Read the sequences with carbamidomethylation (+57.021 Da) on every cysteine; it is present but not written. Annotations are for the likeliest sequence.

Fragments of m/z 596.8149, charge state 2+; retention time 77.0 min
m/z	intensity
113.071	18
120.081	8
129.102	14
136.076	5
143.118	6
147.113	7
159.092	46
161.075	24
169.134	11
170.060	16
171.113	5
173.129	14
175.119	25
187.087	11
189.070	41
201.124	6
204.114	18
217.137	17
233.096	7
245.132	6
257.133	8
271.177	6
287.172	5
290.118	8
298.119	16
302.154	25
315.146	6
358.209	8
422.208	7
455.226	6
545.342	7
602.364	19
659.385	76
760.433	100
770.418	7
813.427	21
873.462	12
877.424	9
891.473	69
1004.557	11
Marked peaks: 175.12 y1 | 545.34 y5 | 602.36 y6 | 659.39 y7 | 760.43 y8 | 891.47 y9 | 1004.56 y10 | 189.07 b2 | 302.15 b3 | 271.18 y2-17 | 873.46 y9-18 | 161.08 a2 | 173.13 internal SL-28 | 201.12 internal SL | 217.14 internal MI-28 | 233.10 internal MT | 245.13 internal MI | 290.12 internal MTG
Best hit: GMIMTGGGSLIR
Reliability: 99%
PTMs: none
Calculated monoisotopic mass: 1191.6104 Da
Error: +4.1 ppm
Matched intensity: 65%
Bond coverage: 7 of 11
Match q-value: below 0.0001
Source protein: Cell shape-determining protein MreB (ppx2, D5RB70)
Residues: 285-296
Taxon: Fusobacterium nucleatum
Precursor neutral mass: 1191.615 Da

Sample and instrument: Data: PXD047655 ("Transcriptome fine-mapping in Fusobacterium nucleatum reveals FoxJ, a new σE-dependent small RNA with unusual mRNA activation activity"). The sample was sourced from Fusobacterium nucleatum subsp. nucleatum ATCC 23726. Sample conditions: strain: ATCC 23726; material: cells; genome: NZ_CP028109.1. The digesting enzyme was trypsin. The instrument in this experiment was Orbitrap Fusion; ions were fragmented by HCD.